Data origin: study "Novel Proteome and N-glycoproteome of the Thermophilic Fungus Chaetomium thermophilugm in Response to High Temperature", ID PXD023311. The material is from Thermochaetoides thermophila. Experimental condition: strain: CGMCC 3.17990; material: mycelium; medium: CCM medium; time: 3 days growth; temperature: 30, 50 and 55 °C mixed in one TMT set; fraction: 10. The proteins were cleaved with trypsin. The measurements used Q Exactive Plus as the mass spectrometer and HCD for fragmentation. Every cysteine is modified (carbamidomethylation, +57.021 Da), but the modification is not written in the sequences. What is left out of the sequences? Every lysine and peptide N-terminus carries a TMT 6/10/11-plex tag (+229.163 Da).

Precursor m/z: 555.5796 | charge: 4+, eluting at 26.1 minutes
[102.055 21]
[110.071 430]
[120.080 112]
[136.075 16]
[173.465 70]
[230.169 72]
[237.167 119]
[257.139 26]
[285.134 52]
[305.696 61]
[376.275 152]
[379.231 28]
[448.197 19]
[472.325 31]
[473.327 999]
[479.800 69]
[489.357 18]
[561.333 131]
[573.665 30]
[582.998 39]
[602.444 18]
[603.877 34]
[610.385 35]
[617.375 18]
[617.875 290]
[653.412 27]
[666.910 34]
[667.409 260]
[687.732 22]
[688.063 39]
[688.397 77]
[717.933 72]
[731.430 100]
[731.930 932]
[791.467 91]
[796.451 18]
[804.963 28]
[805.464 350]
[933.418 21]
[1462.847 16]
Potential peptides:
- ELKEYLVEFHPK | 99%
Modified residues: only the fixed ones; Calculated monoisotopic mass: 2218.2970 Da; Mass error: -3.5 ppm; Matched intensity: 85%; Bonds covered: 8 of 11; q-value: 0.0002; Measured neutral mass: 2218.289 Da; Order not shown by the fragments: E1-E4
Fragment annotation: y2+ = 473.327, b8++ = 731.930, Imm-H = 110.071, b9++ = 805.464, b6++ = 617.875, b7++ = 667.409, y1+ = 376.275, b5++ = 561.333, y2++ = 237.167, Imm-F = 120.080, cleaved tag = 230.169, b4++ = 479.800, y3++ = 305.696, internal FH = 285.134, b10+++ = 582.998, y3+ = 610.385, y4++ = 379.231, internal FH-CO = 257.139, Imm-E = 102.055, b9-H2O++ = 796.451, Imm-Y = 136.075, b8+ = 1462.847